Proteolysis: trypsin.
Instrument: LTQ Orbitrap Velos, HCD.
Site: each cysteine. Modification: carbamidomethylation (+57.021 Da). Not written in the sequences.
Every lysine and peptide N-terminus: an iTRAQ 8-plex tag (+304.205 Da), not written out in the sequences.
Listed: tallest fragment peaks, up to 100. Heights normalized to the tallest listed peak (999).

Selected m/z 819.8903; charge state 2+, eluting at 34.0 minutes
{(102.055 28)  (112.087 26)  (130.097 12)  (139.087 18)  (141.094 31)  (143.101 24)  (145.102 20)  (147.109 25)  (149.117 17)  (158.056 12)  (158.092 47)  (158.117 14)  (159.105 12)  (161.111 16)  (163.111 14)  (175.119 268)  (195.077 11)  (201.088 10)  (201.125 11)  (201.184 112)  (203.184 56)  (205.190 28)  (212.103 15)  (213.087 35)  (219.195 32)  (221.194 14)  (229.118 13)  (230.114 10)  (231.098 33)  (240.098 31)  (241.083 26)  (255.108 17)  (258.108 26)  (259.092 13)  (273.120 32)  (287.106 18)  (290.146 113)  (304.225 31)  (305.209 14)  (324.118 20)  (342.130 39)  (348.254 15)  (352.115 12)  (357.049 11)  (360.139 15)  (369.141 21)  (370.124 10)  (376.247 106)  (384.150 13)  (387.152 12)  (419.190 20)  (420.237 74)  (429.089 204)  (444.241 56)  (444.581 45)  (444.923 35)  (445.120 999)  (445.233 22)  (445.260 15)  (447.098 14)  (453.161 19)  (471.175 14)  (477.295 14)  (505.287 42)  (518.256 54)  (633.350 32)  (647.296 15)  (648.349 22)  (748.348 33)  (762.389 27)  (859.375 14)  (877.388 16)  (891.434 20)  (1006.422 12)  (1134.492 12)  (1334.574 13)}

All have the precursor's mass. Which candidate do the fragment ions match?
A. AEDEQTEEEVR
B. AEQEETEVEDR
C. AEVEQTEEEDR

Selected: B, AEQEETEVEDR. The b and y ions that match come to 6 for A, 14 for B and 6 for C.

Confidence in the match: firm
What each peak is: 175.119 is y1, 290.146 is y2, 376.247 is b1, 518.256 is y4, 158.092 is y1-NH3, 505.287 is b2, 342.130 is internal EET-H2O, 748.348 is y6, 273.120 is y2-NH3, 633.350 is b3, 102.055 is immonium E, 762.389 is b4, 112.087 is immonium R-NH3, 369.141 is internal EQE-H2O, 419.190 is y3, 891.434 is b5, 877.388 is y7, 647.296 is y5, 348.254 is a1, 360.139 is internal EET, 477.295 is a2, 305.209 is cleaved tag, 859.375 is y7-H2O, 1006.422 is y8, 387.152 is internal EQE, 1134.492 is y9